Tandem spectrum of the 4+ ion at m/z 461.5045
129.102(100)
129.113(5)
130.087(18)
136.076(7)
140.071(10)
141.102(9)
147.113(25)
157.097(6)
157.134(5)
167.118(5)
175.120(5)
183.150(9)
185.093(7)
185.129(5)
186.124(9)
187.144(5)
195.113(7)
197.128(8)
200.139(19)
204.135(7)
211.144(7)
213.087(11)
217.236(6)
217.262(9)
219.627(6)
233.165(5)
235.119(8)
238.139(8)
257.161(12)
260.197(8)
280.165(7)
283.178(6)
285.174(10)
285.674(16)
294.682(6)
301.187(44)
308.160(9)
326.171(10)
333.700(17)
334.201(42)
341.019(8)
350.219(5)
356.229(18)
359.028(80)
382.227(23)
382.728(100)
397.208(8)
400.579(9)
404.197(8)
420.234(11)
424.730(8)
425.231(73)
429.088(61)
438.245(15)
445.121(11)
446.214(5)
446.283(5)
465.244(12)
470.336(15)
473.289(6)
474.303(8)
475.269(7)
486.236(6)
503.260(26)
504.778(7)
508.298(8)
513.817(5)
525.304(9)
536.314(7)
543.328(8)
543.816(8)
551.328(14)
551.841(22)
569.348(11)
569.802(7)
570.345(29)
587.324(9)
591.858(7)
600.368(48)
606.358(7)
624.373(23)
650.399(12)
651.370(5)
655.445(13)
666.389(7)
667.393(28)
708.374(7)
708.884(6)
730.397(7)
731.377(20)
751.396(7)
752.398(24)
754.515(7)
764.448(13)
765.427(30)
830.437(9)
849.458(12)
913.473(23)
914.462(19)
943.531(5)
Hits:
1) GVASLNQSALSRPMQRK	90%
PTMs: none | Elemental formula: C76H135N27O24S | Matched intensity: 14% | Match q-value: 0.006 | Observed mass: 1841.989 Da | Residues the ladder does not order: G1-V2, A3-L5, L10-R16
Fragment ions:
| m/z | ion |
|---|---|
| 129.10 | a2 |
| 129.11 | R immonium |
| 130.09 | y1-NH3 |
| 147.11 | y1 |
| 157.10 | b2 |
| 200.14 | a3 |
| 508.30 | y8 2+ |
| 543.82 | y9 2+ |
| 587.32 | y10 2+ |
| 651.37 | y11 2+ |
| 708.37 | y12 2+ |
Probably co-isolated: KQM(ox)VIDVLHPGK [z=3] - y2 204.14, b2 257.16, y3 301.19, b3 404.20, y4 438.25, y5 551.33, y6 650.40, b6 731.38, y7 765.43, b8 943.53

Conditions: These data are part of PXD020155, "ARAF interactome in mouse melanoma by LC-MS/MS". The sample is from Mus musculus. Conditions of this sample: strain: NRAS-mutated mouse melanoma cells; material: cultured melanoma cells; medium: HAM F-12 with 10% fetal bovine serum; extract: anti-ARAF immunoprecipitation, on-bead tryptic digest. Digest: trypsin. Instrument and fragmentation method: Q Exactive HF-X, HCD.